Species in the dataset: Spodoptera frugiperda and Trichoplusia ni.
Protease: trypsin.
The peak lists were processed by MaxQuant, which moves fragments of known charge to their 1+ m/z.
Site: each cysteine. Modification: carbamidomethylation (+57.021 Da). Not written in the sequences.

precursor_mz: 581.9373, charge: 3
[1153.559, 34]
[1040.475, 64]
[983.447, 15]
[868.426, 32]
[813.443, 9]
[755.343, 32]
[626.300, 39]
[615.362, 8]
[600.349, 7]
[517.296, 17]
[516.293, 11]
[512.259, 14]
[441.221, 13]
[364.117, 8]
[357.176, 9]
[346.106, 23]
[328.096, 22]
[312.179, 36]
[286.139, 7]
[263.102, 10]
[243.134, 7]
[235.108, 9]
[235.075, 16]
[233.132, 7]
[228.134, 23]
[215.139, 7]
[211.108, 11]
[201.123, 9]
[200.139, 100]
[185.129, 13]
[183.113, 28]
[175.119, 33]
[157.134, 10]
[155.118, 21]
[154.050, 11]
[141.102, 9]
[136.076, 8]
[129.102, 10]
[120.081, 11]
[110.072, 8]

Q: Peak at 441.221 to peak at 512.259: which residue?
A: Subtraction gives 71.038, which matches the residue mass of alanine (A) (71.037).

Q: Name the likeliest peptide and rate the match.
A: NLESM[+15.9949]LGDLENAEHR
Confidence in the match: confident, 99%

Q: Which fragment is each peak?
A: 110.07 = imm H | 175.12 = y1 | 200.14 = a2 | 211.11 = b2-NH3 | 215.14 = internal-LE-CO | 228.13 = b2 | 235.08 = internal-SM[+15.9949] | 243.13 = internal-LE | 286.14 = internal-LGD | 312.18 = y2 | 346.11 = internal-ESM[+15.9949]-H2O | 357.18 = b3 | 364.12 = internal-ESM[+15.9949] | 441.22 = y3 | 512.26 = y4 | 626.30 = y5 | 755.34 = y6 | 868.43 = y7 | 983.45 = y8 | 1040.48 = y9 | 1153.56 = y10

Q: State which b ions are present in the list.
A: b2 and b3.

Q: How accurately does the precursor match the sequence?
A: That is an error of +0.4 ppm, since the calculated m/z is 581.9371.

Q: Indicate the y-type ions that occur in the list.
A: y1, y2, y3, y4, y5, y6, y7, y8, y9 and y10.

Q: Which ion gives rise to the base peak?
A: The ion at m/z 200.139 is a2, corresponding to the first 2 residues (NL), charge 1+, minus CO.